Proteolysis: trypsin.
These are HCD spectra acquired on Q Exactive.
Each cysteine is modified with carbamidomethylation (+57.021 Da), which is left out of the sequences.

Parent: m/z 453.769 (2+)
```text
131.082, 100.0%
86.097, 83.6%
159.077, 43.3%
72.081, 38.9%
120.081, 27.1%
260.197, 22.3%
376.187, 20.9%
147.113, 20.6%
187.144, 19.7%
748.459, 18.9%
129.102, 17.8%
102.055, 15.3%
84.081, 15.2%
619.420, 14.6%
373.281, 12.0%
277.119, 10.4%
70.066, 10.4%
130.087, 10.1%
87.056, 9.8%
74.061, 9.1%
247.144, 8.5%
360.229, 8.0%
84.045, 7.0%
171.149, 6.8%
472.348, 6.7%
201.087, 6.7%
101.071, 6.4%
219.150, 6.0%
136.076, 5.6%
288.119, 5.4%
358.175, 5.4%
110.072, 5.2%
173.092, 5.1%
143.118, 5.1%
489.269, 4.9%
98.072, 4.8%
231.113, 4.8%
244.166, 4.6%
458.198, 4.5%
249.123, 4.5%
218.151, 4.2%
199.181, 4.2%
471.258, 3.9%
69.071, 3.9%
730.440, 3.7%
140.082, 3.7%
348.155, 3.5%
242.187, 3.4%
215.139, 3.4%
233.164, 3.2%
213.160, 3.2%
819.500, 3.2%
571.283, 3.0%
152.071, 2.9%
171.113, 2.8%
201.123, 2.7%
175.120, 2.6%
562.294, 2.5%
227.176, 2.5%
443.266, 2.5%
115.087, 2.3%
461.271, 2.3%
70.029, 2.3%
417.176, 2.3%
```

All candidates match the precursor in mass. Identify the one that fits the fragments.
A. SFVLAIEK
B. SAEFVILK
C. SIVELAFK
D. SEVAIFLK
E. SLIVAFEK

Option B: SAEFVILK. Matched b and y ion counts: 2 for A, 9 for B, 3 for C, 3 for D and 3 for E.

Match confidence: firm
Interpreted peaks:
147.113  y1
260.197  y2
373.281  y3
472.348  y4
619.420  y5
748.459  y6
819.500  y7
159.077  b2
288.119  b3
129.102  y1-H2O
130.087  y1-NH3
242.187  y2-H2O
417.176  b4-H2O
131.082  a2
173.092  int. AE-CO
199.181  int. IL-CO
201.087  int. AE
213.160  int. VI
219.150  int. FV-CO
227.176  int. IL
247.144  int. FV
249.123  int. EF-CO
277.119  int. EF
348.155  int. AEF
358.175  int. EFV-H2O
360.229  int. FVI
376.187  int. EFV
489.269  int. EFVI
72.081  imm. V
84.045  imm. E-H2O
84.081  imm. K-NH3
86.097  imm. L/I
102.055  imm. E
120.081  imm. F